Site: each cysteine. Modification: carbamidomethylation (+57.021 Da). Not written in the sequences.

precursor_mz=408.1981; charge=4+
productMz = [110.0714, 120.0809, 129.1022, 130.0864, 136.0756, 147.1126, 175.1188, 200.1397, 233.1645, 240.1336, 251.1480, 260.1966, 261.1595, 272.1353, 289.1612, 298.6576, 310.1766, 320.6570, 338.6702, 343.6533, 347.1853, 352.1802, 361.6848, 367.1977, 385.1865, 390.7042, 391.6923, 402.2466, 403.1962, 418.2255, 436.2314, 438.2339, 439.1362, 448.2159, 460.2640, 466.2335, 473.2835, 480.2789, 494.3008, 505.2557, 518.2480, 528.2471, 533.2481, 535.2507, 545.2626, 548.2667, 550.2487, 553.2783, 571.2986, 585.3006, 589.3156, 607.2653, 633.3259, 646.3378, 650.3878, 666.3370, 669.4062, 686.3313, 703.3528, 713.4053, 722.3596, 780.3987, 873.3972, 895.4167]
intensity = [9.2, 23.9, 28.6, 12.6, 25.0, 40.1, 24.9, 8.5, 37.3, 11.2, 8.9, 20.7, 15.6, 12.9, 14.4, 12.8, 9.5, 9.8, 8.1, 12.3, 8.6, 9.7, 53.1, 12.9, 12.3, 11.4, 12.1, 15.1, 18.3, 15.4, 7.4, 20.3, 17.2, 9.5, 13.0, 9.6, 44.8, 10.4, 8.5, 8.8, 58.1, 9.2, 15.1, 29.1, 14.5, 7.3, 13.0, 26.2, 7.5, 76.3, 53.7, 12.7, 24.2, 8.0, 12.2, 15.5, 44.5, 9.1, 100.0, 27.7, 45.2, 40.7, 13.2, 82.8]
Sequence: EKYDCVIHFAGYK
Probability: 99%
Calculated monoisotopic mass: 1628.7657 Da | Matched intensity: 28% | Bonds covered: 7 of 12 | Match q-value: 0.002 | Measured neutral mass: 1628.763 Da
Ions assigned: 147.1126 -> y1 | 310.1766 -> y2 | 367.1977 -> y3 | 438.2339 -> y4 | 585.3006 -> y5 | 722.3596 -> y6 | 361.6848 -> y6²⁺ | 418.2255 -> y7²⁺ | 129.1022 -> y1-H2O | 130.0864 -> y1-NH3 | 240.1336 -> b2-H2O | 403.1962 -> b3-H2O | 110.0714 -> Imm-H | 120.0809 -> Imm-F | 136.0756 -> Imm-Y

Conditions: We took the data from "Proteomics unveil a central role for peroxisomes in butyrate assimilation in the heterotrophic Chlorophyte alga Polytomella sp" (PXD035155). Sample origin: Polytomella sp. SAG 198.80. The sample: strain: SAG 198.80; material: cells; medium: HAP medium with acetate (1 gC/L); time: exponential growth phase. Protein digestion was performed with trypsin. Which instrument? Q Exactive HF.